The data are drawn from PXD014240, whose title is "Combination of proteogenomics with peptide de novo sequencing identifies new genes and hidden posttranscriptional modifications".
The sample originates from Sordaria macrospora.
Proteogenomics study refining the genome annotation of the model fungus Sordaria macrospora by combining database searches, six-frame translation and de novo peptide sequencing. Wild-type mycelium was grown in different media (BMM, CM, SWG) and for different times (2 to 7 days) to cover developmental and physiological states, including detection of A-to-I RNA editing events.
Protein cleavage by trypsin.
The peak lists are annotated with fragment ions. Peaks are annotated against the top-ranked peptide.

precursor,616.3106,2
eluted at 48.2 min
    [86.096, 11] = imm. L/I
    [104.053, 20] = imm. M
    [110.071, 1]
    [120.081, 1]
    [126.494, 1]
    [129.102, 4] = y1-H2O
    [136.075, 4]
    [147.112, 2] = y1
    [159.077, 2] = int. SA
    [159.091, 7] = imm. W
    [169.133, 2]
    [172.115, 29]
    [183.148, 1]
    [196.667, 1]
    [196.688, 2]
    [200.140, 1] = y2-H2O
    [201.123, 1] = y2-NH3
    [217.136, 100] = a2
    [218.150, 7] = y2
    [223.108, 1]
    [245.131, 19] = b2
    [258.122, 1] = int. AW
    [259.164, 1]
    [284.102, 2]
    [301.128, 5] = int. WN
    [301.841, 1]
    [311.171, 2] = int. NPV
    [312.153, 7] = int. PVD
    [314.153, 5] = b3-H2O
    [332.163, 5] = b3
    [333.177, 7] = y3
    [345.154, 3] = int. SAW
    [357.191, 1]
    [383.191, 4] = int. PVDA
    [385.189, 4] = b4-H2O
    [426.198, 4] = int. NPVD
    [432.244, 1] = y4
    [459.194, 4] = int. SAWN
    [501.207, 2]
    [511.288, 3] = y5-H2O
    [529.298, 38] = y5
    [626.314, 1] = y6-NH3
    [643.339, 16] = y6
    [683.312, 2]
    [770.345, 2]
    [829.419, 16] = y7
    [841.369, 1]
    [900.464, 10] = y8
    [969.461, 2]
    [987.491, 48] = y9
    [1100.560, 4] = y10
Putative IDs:
- MISAWNPVDAK (prob. 99%)
Modified residues: none
Chemical formula: C55H86N14O16S
Share of listed intensity explained: 87%
Backbone bonds with an ion: 10 of 10
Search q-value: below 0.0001
Protein: NTF2-like domain-containing protein (SMACR_05855, A0A8S8ZIM7)
Protein positions: 191-201
Protein's organism: Sordaria macrospora